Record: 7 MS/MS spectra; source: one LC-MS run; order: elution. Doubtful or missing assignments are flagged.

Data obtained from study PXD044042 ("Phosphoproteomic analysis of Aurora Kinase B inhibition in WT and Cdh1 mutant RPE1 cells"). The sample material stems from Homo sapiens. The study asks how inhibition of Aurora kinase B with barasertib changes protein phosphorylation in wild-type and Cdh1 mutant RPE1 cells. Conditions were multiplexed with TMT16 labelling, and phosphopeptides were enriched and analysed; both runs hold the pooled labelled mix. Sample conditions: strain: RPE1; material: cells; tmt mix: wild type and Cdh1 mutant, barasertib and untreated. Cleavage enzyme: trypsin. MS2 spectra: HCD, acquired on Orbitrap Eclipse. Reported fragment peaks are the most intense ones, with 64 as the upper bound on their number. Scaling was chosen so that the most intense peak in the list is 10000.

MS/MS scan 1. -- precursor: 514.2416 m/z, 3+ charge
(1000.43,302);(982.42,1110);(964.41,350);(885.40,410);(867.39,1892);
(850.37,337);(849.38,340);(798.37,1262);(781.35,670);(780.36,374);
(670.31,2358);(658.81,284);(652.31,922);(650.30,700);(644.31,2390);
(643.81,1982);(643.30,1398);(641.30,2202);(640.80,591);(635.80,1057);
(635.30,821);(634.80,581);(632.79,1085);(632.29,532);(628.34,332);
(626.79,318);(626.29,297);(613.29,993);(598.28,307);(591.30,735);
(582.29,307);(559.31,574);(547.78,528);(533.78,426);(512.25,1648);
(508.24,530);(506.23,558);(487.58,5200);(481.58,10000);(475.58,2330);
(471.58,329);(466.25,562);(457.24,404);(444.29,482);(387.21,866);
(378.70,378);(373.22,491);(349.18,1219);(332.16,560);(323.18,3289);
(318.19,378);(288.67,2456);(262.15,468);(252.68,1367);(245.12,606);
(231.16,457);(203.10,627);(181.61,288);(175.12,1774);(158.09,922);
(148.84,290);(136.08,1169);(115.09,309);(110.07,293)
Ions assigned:
ion	m/z
y1	175.12
y2	262.15
y3	349.18
y4	512.25
y5	613.29
y6	670.31
y7	798.37
b1++	231.16
b2++	288.67
y1-NH3	158.09
y2-NH3	245.12
y3-NH3	332.16
y6-H2O	652.31
y7-H2O	780.36
y7-NH3	781.35
y8-H3PO4	867.39
y9-H3PO4	982.42
b2-NH3	559.31
b3-H3PO4++	323.18
b4-H3PO4++	387.21
b6-H3PO4++	466.25
b6-H2O++	506.23
b7-H3PO4++	547.78
b8-H3PO4++	591.30
precursor-H3PO4+++	481.58
precursor-H2O+++	508.24
imm(Y)	136.08
Possible identities:
* [TMTpro]-RDS[Phospho]QGTYSSR	0.99

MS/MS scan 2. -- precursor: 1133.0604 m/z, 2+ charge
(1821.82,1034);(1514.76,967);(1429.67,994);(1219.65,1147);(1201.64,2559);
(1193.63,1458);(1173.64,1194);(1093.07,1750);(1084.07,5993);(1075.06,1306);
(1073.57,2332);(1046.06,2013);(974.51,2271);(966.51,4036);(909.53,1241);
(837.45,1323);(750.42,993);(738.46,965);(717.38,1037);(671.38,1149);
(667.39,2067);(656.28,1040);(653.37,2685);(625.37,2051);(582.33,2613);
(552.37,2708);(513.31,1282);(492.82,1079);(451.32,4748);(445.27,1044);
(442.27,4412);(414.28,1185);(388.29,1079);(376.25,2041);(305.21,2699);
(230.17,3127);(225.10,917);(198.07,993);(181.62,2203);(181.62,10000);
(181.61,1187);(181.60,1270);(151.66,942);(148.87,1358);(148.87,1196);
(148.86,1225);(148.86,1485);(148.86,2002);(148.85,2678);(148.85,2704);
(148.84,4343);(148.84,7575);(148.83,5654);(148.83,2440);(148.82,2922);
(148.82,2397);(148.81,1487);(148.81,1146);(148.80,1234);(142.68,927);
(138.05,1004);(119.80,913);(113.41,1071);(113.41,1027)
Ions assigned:
ion	m/z
y1	451.32
y3	667.39
y6	966.51
y8	1193.63
y11	1514.76
b1	442.27
b2	513.31
b3-H3PO4	582.33
b4-H3PO4	653.37
b5-H3PO4	750.42
b6-H3PO4	837.45
b7-H3PO4	974.51
b8-H3PO4	1073.57
b9-H3PO4	1201.64
a1	414.28
precursor-H3PO4++	1084.07
tag ion	305.21
Possible identities:
* [TMTpro]-HAS[Phospho]APSHVQPSDSEK[TMTpro]	0.50
* [TMTpro]-HASAPS[Phospho]HVQPSDSEK[TMTpro]	0.45

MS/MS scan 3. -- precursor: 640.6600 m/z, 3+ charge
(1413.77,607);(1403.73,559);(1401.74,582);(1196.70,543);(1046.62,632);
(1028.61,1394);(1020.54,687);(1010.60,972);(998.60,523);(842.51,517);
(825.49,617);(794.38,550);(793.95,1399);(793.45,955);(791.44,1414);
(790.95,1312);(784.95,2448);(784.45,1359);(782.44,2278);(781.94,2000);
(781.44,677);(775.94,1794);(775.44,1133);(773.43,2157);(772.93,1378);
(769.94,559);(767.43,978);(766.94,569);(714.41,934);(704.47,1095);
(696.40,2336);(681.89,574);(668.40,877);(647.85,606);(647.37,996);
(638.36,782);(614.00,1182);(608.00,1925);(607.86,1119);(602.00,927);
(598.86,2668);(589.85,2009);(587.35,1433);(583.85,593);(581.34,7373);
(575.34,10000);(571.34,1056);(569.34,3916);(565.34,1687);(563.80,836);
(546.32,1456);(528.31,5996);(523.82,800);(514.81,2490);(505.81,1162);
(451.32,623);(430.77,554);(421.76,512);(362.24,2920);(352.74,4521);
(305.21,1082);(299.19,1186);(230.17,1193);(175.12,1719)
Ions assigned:
ion	m/z
y1	175.12
y3	704.47
y3++	352.74
y7++	563.80
y9++	647.85
b1	362.24
b5	794.38
y5-H3PO4++	430.77
y7-H3PO4	1028.61
y7-H3PO4++	514.81
y9-H3PO4	1196.70
y9-H3PO4++	598.86
b3-H3PO4	528.31
b5-H3PO4	696.40
b6-H3PO4	793.45
precursor-H3PO4+++	608.00
tag ion	305.21
Possible identities:
* [TMTpro]-GPS[Phospho]PAPASS[Phospho]PK[TMTpro]R	0.80
* [TMTpro]-GPS[Phospho]PAPAS[Phospho]SPK[TMTpro]R	0.15

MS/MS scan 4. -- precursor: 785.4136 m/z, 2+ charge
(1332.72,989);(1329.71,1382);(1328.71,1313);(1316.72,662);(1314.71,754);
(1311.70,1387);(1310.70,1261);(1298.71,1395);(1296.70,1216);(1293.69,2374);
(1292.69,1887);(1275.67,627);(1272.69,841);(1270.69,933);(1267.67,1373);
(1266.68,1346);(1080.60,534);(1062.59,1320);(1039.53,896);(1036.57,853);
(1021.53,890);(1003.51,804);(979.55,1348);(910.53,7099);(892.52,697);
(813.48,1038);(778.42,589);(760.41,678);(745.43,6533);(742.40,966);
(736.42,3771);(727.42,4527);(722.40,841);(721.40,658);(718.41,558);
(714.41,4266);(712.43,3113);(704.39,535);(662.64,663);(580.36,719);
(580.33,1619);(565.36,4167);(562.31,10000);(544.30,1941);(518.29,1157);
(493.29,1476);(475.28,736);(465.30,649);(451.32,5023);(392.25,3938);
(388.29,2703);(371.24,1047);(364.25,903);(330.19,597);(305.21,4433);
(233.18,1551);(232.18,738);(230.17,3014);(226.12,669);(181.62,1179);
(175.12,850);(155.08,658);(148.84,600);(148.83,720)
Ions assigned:
ion	m/z
y1	451.32
y2	565.36
y3	712.43
y4	813.48
y5	910.53
b1	392.25
b2	493.29
y5-H2O	892.52
y6-H3PO4	979.55
y7-H3PO4	1080.60
b2-H2O	475.28
b3-H3PO4	562.31
b5-H3PO4	760.41
b7-H3PO4	1021.53
a1	364.25
a2	465.30
precursor-H3PO4++	736.42
tag ion	305.21
Possible identities:
* [TMTpro]-STS[Phospho]PTFNK[TMTpro]	0.98

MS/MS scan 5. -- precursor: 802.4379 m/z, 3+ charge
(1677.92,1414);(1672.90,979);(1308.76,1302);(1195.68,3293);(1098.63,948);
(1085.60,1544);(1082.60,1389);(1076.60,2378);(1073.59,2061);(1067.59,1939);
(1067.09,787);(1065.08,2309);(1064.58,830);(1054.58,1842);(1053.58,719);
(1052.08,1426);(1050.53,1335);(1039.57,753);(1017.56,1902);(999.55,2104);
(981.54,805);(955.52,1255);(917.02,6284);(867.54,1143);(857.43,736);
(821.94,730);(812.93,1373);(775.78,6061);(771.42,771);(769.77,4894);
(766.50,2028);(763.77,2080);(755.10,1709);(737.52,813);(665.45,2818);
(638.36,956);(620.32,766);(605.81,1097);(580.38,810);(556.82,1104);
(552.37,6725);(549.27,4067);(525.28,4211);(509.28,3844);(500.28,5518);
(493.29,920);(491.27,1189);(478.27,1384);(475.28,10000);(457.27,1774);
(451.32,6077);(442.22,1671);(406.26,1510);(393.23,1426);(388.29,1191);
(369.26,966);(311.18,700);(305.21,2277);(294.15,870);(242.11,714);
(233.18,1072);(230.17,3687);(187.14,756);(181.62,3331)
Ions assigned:
ion	m/z
y1	451.32
y2	552.37
y3	665.45
y4	766.50
y5	867.54
y8	1098.63
y9	1195.68
y10	1308.76
y15++	917.02
b1	406.26
b5++	442.22
b7++	549.27
b8++	605.81
b2-H3PO4	475.28
b5-H3PO4++	393.23
b7-H3PO4	999.55
b7-H3PO4++	500.28
b8-H3PO4++	556.82
b13-H3PO4++	771.42
b14-H3PO4++	821.94
precursor-H3PO4+++	769.77
int PGS	242.11
int PGR	311.18
int PGRVD	525.28
int PGRVDL	638.36
tag ion	305.21
Possible identities:
* [TMTpro]-TS[Phospho]PGRVDLPGSSTTLTK[TMTpro]	0.99

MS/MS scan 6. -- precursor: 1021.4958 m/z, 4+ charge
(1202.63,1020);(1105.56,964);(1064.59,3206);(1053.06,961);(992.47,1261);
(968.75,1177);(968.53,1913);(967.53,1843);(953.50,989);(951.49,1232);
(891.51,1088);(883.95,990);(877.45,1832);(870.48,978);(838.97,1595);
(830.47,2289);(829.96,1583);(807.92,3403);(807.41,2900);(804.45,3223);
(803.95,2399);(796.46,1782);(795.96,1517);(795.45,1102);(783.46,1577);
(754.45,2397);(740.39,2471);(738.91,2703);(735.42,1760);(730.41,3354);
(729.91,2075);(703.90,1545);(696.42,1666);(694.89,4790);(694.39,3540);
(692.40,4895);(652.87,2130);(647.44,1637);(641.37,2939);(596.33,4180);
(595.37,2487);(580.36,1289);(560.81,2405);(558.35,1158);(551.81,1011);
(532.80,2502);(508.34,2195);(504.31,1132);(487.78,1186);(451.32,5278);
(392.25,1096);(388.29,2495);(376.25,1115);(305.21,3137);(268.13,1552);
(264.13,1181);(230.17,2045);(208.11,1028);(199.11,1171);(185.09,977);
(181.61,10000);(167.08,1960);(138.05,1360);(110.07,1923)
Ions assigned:
ion	m/z
y1	451.32
y2	580.36
y3	740.39
y4	877.45
y5	992.47
y6	1105.56
y11++	807.41
b1	392.25
b4	735.42
b6	951.49
b7++	692.40
b10-H3PO4++	803.95
imm(H)	110.07
tag ion	305.21
b10-H3PO4++ isotope	804.45
y11++ isotope	807.92
Possible identities:
* [TMTpro]-STLESEK[TMTpro]PGS[Phospho]PEAAETS[Phospho]PPSNIIDHC[Carbamidomethyl]EK[TMTpro]	0.80
* [TMTpro]-STLESEK[TMTpro]PGS[Phospho]PEAAET[Phospho]SPPSNIIDHC[Carbamidomethyl]EK[TMTpro]	0.10

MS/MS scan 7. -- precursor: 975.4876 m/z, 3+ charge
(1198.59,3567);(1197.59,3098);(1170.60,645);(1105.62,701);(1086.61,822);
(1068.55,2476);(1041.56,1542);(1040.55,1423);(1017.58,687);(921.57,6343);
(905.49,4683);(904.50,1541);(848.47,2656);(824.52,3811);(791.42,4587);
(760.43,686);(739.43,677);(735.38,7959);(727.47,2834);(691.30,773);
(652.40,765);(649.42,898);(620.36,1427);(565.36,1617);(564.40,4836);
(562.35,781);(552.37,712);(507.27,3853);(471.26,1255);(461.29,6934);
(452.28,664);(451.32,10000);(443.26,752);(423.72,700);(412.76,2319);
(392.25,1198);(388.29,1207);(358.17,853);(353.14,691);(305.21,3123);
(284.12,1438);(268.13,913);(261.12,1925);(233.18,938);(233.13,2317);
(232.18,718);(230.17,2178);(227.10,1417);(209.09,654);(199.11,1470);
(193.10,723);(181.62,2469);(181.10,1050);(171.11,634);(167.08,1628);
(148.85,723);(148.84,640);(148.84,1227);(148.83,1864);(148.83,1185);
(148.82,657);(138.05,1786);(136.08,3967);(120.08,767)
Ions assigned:
ion	m/z
y1	451.32
y2	564.40
y3	727.47
y4	824.52
y4++	412.76
y5	921.57
y5++	461.29
b1	392.25
b2	507.27
b3	620.36
b4	735.38
b5	848.47
b6	905.49
b7	1068.55
b8	1197.59
a7	1040.55
int LG	171.11
int PT-H2O	181.10
int PT	199.11
int EP-H2O	209.09
int EP	227.10
int PY-CO	233.13
int PY	261.12
int PEG	284.12
int PPY	358.17
int PPYL	471.26
imm(Y)	136.08
tag ion	305.21
a7 isotope	1041.56
b8 isotope	1198.59
Possible identities:
* [TMTpro]-SDLDLGYEPEGSAS[Phospho]PTPPYLK[TMTpro]	0.60
* [TMTpro]-SDLDLGYEPEGSASPT[Phospho]PPYLK[TMTpro]	0.25
* [TMTpro]-SDLDLGYEPEGS[Phospho]ASPTPPYLK[TMTpro]	0.10